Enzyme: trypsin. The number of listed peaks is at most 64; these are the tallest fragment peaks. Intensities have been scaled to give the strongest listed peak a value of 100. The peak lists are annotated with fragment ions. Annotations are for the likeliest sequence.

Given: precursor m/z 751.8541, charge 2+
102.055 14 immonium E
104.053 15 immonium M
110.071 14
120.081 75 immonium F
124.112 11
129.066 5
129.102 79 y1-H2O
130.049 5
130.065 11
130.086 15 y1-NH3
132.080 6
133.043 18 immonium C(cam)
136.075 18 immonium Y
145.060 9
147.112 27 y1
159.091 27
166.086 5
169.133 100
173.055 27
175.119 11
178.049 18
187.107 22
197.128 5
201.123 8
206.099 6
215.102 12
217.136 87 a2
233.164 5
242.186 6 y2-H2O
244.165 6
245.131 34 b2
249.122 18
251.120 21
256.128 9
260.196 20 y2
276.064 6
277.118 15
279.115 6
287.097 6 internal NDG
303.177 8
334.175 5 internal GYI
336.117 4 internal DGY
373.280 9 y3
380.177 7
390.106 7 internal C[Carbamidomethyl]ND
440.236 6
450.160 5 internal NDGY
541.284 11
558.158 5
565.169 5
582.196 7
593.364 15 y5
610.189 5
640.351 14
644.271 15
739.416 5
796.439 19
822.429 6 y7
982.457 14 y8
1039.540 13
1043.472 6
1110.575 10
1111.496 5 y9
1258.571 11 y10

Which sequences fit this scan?
1. IMFEC[Carbamidomethyl]NDGYILK, probability 99%

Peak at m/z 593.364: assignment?
Peak m/z 593.364 -> y5: the last 5 residues (GYILK), charge 1+.